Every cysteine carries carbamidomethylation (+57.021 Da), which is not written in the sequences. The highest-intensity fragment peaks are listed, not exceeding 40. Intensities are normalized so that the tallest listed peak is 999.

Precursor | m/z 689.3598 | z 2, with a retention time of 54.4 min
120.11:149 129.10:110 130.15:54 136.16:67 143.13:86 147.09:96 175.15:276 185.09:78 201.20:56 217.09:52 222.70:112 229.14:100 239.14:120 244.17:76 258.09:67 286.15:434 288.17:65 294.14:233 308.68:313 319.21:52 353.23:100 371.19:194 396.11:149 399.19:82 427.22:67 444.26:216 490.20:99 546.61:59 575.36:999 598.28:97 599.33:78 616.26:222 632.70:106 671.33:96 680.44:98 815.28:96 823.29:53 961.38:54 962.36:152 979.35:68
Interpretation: IDGIFTDGDLRR 99%
PTMs: none
Calculated mass: 1376.7048 Da
Bond coverage: 6 of 11
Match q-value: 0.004
Residues the ladder does not order: I1-D2, F5-D7, G8-D9, L10-R11
Ions assigned:
y10^2+: 575.36
b3: 286.15
y1: 175.15
y5: 616.26
y3: 444.26
a4: 371.19
y8-NH3: 962.36
F immonium: 120.11
b2: 229.14
y8^2+: 490.20
precursor-H2O^2+: 680.44
y5-H2O: 598.28
b4: 399.19
y8: 979.35
y3-NH3: 427.22
a3: 258.09
a2: 201.20
y8-H2O: 961.38

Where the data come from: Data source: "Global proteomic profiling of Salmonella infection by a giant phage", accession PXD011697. The sample originates from Salmonella phage SPN3US. Sample conditions: material: cells; medium: M9CA medium with glucose. Digestion of the proteins employed trypsin. Tandem mass spectra were obtained on Orbitrap Fusion Lumos. Low-resolution MS/MS; allow 0.5 m/z on fragment masses.